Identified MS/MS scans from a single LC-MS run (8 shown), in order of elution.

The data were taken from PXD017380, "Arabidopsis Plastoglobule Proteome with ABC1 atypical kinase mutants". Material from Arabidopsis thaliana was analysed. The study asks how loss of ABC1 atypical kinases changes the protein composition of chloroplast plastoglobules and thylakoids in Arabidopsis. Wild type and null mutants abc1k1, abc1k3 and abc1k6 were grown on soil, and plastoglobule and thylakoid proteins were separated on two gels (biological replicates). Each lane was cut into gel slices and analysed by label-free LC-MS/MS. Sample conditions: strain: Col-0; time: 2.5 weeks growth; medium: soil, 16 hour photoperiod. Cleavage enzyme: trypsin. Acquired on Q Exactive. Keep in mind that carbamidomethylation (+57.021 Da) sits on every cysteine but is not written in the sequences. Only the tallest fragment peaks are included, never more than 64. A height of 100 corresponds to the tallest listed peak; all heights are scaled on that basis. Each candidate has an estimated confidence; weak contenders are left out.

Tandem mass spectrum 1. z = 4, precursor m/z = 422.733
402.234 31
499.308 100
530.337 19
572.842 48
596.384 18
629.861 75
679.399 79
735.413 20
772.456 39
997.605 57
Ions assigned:
402.234 y4
530.337 y5 +K
772.456 y7 +LE
997.605 y9 +PK
499.308 y9(2+)
572.842 y10(2+) +F
629.861 y11(2+) +N
679.399 y12(2+) +V
735.413 y13-NH3(2+)
Matches: {"SGGEVNFPKLEKPTGK": "90%"}
Backbone bonds with an ion: 7 of 15

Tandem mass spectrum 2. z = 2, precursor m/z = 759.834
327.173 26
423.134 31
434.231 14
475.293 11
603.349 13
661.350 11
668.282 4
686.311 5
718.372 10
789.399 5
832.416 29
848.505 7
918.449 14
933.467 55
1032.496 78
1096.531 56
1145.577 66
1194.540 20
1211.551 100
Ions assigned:
475.293 y4
603.349 y5 +Q
718.372 y6 +D
832.416 y7 +N
933.467 y8 +T
1096.531 y9 +Y
1211.551 y10 +D
423.134 b3 +FCD
1194.540 y10-NH3
Matches: {"FCDYTNDQTNLK": "99%"}
Backbone bonds with an ion: 7 of 11

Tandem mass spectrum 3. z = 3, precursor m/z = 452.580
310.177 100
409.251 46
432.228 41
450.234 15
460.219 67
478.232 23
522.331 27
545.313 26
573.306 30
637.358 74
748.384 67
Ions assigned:
310.177 y2 +YK
522.331 y4 +LV
637.358 y5 +D
478.232 b4
748.384 y6-NH3
460.219 b4-H2O
573.306 b5-H2O
450.234 a4
Matches: {"EKGYLQDLVYK": "99%"}
Backbone bonds with an ion: 4 of 10

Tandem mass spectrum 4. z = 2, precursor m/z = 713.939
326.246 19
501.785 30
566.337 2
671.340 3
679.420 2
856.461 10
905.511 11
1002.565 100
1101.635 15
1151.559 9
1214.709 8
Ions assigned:
566.337 y5
679.420 y6 +L
905.511 y8 +PE
1002.565 y9 +P
501.785 y9(2+)
1101.635 y10 +V
1214.709 y11 +I
326.246 b3 +LVI
671.340 internal PPELAY
Matches: {"LVIVPPELAYGKK": "99%"}
Backbone bonds with an ion: 6 of 12

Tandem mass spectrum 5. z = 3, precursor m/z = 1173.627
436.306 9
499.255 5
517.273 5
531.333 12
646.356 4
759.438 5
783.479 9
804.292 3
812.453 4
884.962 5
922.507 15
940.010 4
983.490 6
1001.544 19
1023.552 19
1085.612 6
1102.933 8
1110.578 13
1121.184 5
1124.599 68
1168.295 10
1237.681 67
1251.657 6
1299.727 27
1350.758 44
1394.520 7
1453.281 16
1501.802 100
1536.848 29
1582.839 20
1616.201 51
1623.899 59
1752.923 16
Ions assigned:
531.333 y4
646.356 y5 +D
759.438 y6 +L
922.507 y7 +Y
1023.552 y8 +T
1124.599 y9 +T
1237.681 y10 +L
1350.758 y11 +L
1536.848 y12 +W
1623.899 y13 +S
812.453 y13(2+)
1110.578 y19(2+)
1453.281 y25(2+)
1501.802 y26(2+) +P
1299.727 b12
1582.839 b15 +PAD
499.255 b5-H2O
983.490 b19-NH3(2+)
Matches: {"TISSQPPLKFSLPADNAQSWLLTTYLDKDIR": "90%"}
Backbone bonds with an ion: 14 of 30

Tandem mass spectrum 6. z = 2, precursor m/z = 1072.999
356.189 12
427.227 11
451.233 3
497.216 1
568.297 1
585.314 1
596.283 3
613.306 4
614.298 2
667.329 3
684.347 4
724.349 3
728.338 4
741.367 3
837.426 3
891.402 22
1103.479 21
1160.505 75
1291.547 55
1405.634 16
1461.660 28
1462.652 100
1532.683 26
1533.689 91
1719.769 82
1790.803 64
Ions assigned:
451.233 y3 +FER
614.298 y4 +Y
728.338 y5 +N
891.402 y6 +Y
1103.479 y8 +PD
1160.505 y9 +G
1291.547 y10 +M
1461.660 y12 +GL
1532.683 y13 +A
356.189 b3 +NLQ
427.227 b4 +A
613.306 b5 +W
684.347 b6 +A
741.367 b7 +G
596.283 b5-NH3
667.329 b6-NH3
724.349 b7-NH3
837.426 b8-NH3
585.314 a5
Matches: {"NLQAWAGLMGPDYNYFER": "99%"}
Backbone bonds with an ion: 12 of 17

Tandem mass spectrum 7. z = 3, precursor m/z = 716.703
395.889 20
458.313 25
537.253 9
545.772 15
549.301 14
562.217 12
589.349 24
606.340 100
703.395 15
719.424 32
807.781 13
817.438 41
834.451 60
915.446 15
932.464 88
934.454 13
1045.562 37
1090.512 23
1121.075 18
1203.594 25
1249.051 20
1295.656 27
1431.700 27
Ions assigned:
458.313 y4
589.349 y5 +M
703.395 y6 +N
817.438 y7 +N
932.464 y8 +D
1045.562 y9 +L
1295.656 y11 +SY
915.446 y8-NH3
Matches: {"SVGGLYYLSYLDNNMLLGR": "90%"}
Backbone bonds with an ion: 7 of 18

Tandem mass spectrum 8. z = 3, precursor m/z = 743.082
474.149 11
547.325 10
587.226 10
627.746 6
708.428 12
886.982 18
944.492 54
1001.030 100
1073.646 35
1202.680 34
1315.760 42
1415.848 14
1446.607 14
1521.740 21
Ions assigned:
547.325 y5
1073.646 y10
1202.680 y11 +E
1315.760 y12 +I
886.982 y16(2+)
944.492 y17(2+) +D
1001.030 y18(2+) +L
474.149 internal DEND
Matches: {"LILDENDVIEGLKEVLVGMK": "90%"}
Backbone bonds with an ion: 7 of 19